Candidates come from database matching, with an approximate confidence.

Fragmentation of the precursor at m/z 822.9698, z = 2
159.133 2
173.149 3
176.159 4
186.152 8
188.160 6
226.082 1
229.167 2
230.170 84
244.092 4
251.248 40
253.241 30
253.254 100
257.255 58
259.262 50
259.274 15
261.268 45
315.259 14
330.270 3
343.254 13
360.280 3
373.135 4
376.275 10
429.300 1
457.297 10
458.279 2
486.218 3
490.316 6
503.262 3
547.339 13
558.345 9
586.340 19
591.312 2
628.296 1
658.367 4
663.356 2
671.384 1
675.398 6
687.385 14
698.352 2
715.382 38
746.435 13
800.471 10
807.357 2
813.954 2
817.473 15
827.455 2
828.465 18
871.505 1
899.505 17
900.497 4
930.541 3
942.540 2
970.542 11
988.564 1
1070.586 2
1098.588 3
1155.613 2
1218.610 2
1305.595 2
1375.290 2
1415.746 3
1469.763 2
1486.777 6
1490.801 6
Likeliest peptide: [+229.1629]-LNEEIAAQGNK[+229.1629] [confident]
Mods: a TMT 6/10/11-plex tag on the N-terminus and a TMT 6/10/11-plex tag on K11
Elemental formula: C65[13C]8H123N17[15N]2O23
Theoretical neutral mass: 1643.9248 Da
Precursor mass error: +0.1 ppm
Backbone bonds with an ion: 10 of 10
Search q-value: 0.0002
Protein: glutamate--tRNA ligase (MGAL_10B036714, A0A8B6CIW3)
Position in protein: 815-825
Organism: Mytilus galloprovincialis
Neutral mass: 1643.925 Da
Identified fragments:
230.170 intact tag
315.259 a(1)
343.254 b(1)
373.135 internal-NEE
376.275 y(1)
429.300 a(2)
457.297 b(2)
486.218 internal-NEEI
490.316 y(2)
547.339 y(3)
558.345 a(3)
586.340 b(3)
658.367 y(4)-NH3
675.398 y(4)
687.385 a(4)
698.352 b(4)-NH3
715.382 b(4)
746.435 y(5)
800.471 a(5)
817.473 y(6)
828.465 b(5)
871.505 a(6)
899.505 b(6)
942.540 a(7)
970.542 b(7)
1098.588 b(8)
1155.613 b(9)

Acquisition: The biological material was derived from Mytilus galloprovincialis. The sample: material: oocytes; multiplexed conditions: seawater control, DMSO 1.5 M, ethylene glycol 1.5 M, each cryoprotectant with flash freezing or monitored slow freezing; fraction: 3. Digestion protease: trypsin. Acquired on LTQ Orbitrap Elite.